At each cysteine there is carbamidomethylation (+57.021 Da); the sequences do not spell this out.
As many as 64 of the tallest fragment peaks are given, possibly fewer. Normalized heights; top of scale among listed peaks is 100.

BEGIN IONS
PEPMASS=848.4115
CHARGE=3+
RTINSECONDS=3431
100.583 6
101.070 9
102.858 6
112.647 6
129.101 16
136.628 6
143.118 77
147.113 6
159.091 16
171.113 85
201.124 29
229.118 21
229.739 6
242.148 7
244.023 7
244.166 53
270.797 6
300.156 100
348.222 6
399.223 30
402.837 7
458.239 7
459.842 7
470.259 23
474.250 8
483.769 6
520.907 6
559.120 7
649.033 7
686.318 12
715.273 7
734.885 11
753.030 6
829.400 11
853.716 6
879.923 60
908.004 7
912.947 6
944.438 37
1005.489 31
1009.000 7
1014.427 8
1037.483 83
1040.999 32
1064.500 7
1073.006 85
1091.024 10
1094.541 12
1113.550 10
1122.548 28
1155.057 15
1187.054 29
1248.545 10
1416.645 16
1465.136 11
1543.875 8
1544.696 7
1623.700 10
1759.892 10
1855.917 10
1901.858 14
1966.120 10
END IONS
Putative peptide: AVEVAWETLQEEFSRFM[Oxidation]TEPK (high, 99%)
Chemical formula: C114H171N27O37S | Calculated monoisotopic mass: 2542.2050 Da | Mass error: +3.0 ppm | Bond coverage: 12 of 20 | Protein match: Dynamin-like GTPase OPA1, mitochondrial (OPA1, O60313) | Residues: 669-689 | Species: Homo sapiens | Measured neutral mass: 2542.213 Da
Ions assigned:
300.156	b3
171.113	b2
1073.006	y17^2
1037.483	y16^2
143.118	a2
879.923	y14^2
244.166	y2
944.438	y15^2
1040.999	y17-CH4SO^2
1005.489	y16-CH4SO^2
399.223	b4
1187.054	y19^2
1122.548	y18^2
470.259	b5
229.118	y4-NH3^2
1416.645	y11
129.101	y1-H2O
159.091	immonium W
1155.057	y19-CH4SO^2
829.400	y13^2
101.070	immonium Q
474.250	y4
1064.500	y17-NH3^2
242.148	internal LQ
1544.696	y12
147.113	y1

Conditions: The sample is from Homo sapiens. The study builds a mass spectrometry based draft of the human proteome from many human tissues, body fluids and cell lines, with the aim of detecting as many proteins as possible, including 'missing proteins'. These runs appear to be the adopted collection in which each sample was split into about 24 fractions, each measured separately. Proteins were digested with trypsin. The method of fragmentation was HCD.